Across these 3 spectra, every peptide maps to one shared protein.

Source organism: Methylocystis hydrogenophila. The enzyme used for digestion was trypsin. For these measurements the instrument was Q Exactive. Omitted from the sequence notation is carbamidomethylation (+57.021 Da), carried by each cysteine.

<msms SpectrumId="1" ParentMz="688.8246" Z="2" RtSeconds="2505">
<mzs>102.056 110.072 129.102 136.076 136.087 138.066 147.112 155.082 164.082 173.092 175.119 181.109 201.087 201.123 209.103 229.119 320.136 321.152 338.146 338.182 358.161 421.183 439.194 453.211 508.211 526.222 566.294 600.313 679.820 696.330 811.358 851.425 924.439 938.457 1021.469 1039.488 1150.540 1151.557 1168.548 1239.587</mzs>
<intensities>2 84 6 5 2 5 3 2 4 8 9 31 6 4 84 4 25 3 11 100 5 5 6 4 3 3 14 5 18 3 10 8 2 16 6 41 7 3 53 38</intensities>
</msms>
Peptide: HAETSGLDIDYR
Chance of being right: 99%
What each peak is: {"175.119": "y1", "338.182": "y2", "453.211": "y3", "566.294": "y4", "851.425": "y7", "938.457": "y8", "1168.548": "y10", "1239.587": "y11", "209.103": "b2", "338.146": "b3", "439.194": "b4", "526.222": "b5", "696.330": "b7", "811.358": "b8", "924.439": "b9", "321.152": "y2-NH3", "1150.540": "y10-H2O", "320.136": "b3-H2O", "421.183": "b4-H2O", "508.211": "b5-H2O", "181.109": "a2", "679.820": "precursor-H2O++", "173.092": "internal-AE-CO", "201.087": "internal-AE", "201.123": "internal-LD-CO", "229.119": "internal-LD", "102.056": "imm(E)", "110.072": "imm(H)", "136.076": "imm(Y)"}

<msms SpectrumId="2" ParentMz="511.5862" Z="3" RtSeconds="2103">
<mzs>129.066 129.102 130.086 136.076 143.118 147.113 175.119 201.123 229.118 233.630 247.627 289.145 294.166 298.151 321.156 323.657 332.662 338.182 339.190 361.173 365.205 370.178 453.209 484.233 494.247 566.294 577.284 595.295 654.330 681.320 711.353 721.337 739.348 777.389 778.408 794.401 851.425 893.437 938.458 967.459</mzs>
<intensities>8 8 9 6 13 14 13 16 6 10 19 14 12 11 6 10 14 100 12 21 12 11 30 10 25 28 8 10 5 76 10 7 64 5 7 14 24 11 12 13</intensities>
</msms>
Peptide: RHAETSGLDIDYR
Chance of being right: 99%
What each peak is: {"175.119": "y1", "338.182": "y2", "453.209": "y3", "566.294": "y4", "681.320": "y5", "794.401": "y6", "851.425": "y7", "938.458": "y8", "294.166": "b2", "365.205": "b3", "494.247": "b4", "247.627": "b4++", "595.295": "b5", "298.151": "b5++", "739.348": "b7", "370.178": "b7++", "967.459": "b9", "484.233": "b9++", "321.156": "y2-NH3", "577.284": "b5-H2O", "289.145": "b5-H2O++", "332.662": "b6-H2O++", "721.337": "b7-H2O", "361.173": "b7-H2O++", "711.353": "a7", "201.123": "internal-LD-CO", "229.118": "internal-LD", "136.076": "imm(Y)"}

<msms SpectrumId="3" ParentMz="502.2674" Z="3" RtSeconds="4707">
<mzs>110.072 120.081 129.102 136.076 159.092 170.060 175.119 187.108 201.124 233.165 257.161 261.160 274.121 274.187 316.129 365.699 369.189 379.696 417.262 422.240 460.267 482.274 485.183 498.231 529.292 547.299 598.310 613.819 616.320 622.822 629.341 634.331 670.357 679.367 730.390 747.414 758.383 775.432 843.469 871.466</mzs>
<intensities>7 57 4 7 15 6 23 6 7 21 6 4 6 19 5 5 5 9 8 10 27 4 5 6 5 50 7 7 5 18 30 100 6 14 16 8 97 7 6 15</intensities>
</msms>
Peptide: FIRPDELSSWVR
Chance of being right: 99%
What each peak is: {"175.119": "y1", "274.187": "y2", "460.267": "y3", "547.299": "y4", "634.331": "y5", "747.414": "y6", "622.822": "y10++", "679.367": "y11++", "261.160": "b2", "417.262": "b3", "629.341": "b5", "758.383": "b6", "379.696": "b6++", "871.466": "b7", "257.161": "y2-NH3", "529.292": "y4-H2O", "730.390": "y6-NH3", "365.699": "y6-NH3++", "613.819": "y10-H2O++", "670.357": "y11-H2O++", "233.165": "a2", "843.469": "a7", "201.124": "internal-LS", "274.121": "internal-SW", "369.189": "internal-RPD", "482.274": "internal-IRPD", "498.231": "internal-RPDE", "120.081": "imm(F)", "159.092": "imm(W)"}

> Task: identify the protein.
Ubiquinone biosynthesis O-methyltransferase (ubiG, A0ABX6END4, Methylocystis rosea).

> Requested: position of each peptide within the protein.
RHAETSGLDIDYR (112-124), HAETSGLDIDYR (113-124), FIRPDELSSWVR (206-217).

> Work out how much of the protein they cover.
Of the 256 residues in the protein, the peptides cover 25, or 10%.